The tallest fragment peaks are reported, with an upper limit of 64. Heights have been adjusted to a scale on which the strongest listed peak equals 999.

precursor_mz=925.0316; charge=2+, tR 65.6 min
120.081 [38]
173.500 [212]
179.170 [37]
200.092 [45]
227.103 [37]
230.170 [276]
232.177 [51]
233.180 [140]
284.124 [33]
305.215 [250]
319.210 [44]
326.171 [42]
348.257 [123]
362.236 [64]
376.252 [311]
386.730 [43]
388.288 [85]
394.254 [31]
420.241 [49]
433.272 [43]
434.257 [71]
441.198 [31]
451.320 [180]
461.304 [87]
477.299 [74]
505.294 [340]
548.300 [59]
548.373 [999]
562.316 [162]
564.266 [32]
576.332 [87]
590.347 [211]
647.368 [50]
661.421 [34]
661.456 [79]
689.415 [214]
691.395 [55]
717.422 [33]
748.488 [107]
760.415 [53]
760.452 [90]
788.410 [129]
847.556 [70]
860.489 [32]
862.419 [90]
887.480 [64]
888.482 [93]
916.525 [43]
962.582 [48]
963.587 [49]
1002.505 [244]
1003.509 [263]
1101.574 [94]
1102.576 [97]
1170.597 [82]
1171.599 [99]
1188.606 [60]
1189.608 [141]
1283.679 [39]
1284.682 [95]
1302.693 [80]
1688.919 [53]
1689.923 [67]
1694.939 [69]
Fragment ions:
  451.320 y1
  548.373 y2
  661.456 y3
  748.488 y4
  847.556 y5
  962.582 y6
  376.252 b1
  505.294 b2
  562.316 b3
  788.410 b5
  887.480 b6
  1002.505 b7
  1101.574 b8
  1188.606 b9
  1170.597 b9-H2O
  1283.679 b10-H2O
  348.257 a1
  477.299 a2
  760.415 a5
  916.525 p-NH3++
  227.103 internal PE
  284.124 internal EGP
  326.171 internal PEV
  441.198 internal PEVD
  305.215 tag ion
  963.587 y6 isotope
  1003.509 b7 isotope
  1102.576 b8 isotope
  1171.599 b9-H2O isotope
Top hit: [TMTpro]-AEGPEVDVSLPK[TMTpro]
Est. probability: 99%
Calculated monoisotopic mass: 1848.0490 Da | Share of listed intensity explained: 59% | Backbone bonds with an ion: 10 of 11 | Precursor neutral mass: 1848.049 Da | Order not shown by the fragments: P4-E5

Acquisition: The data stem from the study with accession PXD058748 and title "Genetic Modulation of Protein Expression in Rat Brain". The sample material stems from Rattus norvegicus. The protease here was trypsin. Instrument: Orbitrap Fusion; fragmentation: HCD.